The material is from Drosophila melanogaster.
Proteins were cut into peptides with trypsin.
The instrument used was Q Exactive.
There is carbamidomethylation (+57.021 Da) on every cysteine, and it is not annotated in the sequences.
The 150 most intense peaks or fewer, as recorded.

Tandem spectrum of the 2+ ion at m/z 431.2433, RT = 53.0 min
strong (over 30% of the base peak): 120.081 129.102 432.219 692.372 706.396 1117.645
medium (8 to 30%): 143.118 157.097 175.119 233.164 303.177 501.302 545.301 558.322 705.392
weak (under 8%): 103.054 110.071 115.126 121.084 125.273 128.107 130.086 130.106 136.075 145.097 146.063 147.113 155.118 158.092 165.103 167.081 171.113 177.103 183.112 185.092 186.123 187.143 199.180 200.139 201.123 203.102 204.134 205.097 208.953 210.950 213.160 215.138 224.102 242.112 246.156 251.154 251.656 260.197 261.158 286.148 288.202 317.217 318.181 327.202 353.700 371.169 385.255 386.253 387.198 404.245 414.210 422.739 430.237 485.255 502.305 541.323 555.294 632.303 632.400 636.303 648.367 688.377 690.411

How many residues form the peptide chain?
Peptide length = 9 residues.

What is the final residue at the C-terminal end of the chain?
K = lysine.

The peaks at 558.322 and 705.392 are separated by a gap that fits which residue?
They sit 147.070 apart, and that matches phenylalanine (F) (residue mass 147.068).

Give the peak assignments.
{"147.113": "y1 +K", "204.134": "y2 +G", "317.217": "y3 +L", "404.245": "y4 +S", "501.302": "y5 +P", "251.154": "y5^2", "558.322": "y6 +G", "705.392": "y7 +F", "157.097": "b2 +GV", "130.086": "y1-NH3", "186.123": "y2-H2O", "129.102": "a2", "143.118": "LG-CO internal", "167.081": "PS-H2O internal", "171.113": "LG internal", "177.103": "FG-CO internal", "183.112": "SL-H2O internal", "185.092": "PS internal", "201.123": "SL internal", "205.097": "FG internal", "224.102": "GPS-H2O internal", "242.112": "GPS internal", "120.081": "imm(F)", "121.084": "imm(F)+i", "130.106": "a2+i", "502.305": "y5+i"}

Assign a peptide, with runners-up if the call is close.
GVFGPSLGK
Probability: 0.99

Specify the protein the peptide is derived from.
Dynein, axonemal, heavy chain 3, isoform D (Dnah3, Q9VZ77), residues 2343 to 2351.